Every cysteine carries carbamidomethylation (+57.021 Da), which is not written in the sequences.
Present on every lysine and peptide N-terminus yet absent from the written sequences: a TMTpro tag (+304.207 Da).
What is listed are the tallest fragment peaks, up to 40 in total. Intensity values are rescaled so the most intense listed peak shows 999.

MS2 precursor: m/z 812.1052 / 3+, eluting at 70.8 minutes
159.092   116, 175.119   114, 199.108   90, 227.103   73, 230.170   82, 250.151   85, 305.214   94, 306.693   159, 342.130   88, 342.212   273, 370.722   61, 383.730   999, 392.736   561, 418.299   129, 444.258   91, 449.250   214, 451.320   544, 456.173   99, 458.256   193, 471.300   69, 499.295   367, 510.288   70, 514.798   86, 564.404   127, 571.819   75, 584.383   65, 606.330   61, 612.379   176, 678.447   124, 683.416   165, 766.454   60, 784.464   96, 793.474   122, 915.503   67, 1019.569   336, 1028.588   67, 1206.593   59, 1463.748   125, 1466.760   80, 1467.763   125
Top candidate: GHIATMLNSWPEDNIK
Estimated confidence: 0.99
Close rivals: none found
Elemental formula: C96[13C]14H174N24[15N]4O31S
Precursor error: -1.4 ppm
Bond coverage: 12 of 15
Observed mass: 2433.294 Da
Labelled peaks:
ion	m/z
imm W	159.092
internal PE-CO	199.108
internal PE	227.103
b2++	250.151
whole tag	305.214
b3++	306.693
internal PED	342.130
b4++	342.212
b5-H2O++	383.730
b5++	392.736
b6-H2O++	449.250
y1+	451.320
internal PEDN	456.173
b6++	458.256
a2+	471.300
b2+	499.295
y6++	510.288
b7++	514.798
y2+	564.404
b8++	571.819
a3+	584.383
b9-H2O++	606.330
b3+	612.379
y3+	678.447
b4+	683.416
b5-H2O+	766.454
b5+	784.464
y4+	793.474
b6+	915.503
y6+	1019.569
b7+	1028.588

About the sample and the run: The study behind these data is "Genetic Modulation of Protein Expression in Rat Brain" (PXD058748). The sample comes from Rattus norvegicus. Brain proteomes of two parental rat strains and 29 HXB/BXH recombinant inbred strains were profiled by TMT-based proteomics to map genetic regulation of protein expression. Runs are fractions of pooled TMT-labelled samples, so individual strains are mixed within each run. Conditions of this sample: material: whole brain. Cleaved with trypsin. Spectra were acquired by HCD fragmentation; the instrument was Orbitrap Fusion.